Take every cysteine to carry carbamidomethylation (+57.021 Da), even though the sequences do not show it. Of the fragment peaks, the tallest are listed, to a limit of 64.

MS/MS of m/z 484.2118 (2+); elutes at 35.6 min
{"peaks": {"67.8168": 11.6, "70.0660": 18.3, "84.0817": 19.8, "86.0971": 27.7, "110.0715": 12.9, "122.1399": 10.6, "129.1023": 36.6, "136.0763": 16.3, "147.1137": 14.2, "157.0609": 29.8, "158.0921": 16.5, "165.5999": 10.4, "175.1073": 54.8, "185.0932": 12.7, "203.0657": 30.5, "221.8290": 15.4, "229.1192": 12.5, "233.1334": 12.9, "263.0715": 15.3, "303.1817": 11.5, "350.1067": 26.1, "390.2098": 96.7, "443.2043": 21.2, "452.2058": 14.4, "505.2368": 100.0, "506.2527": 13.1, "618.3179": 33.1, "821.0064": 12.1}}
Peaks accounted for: y3 +GAR 303.1817; y4 +S 390.2098; y5 +D 505.2368; y6 +I 618.3179; b2 +SD 203.0657; b3 +M(ox) 350.1067; y1-NH3 158.0921; int(ID) 229.1192; int(DM(ox)) 263.0715; imm L/I 86.0971
Peptide candidates:
1. SDM(ox)IDSGAR - confident
Mods: oxidation on M3 | Molecular formula: C36H62N12O17S | Bonds covered: 5 of 8 | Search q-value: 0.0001 | From protein: Exodeoxyribonuclease (exoA, P0A2X3) | Residues: 255-263 | Species: Streptococcus pneumoniae | Observed mass: 966.409 Da

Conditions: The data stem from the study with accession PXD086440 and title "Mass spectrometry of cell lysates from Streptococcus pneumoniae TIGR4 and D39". The study covers Streptococcus pneumoniae TIGR4 and Streptococcus pneumoniae D39. The sample: strain: TIGR4; genotype: wild type; material: cell lysate; extract: size-exclusion fractions 4-5, >10 kDa, SDS-PAGE band. The protein sample was treated with trypsin for digestion. The instrument in this experiment was Q Exactive HF.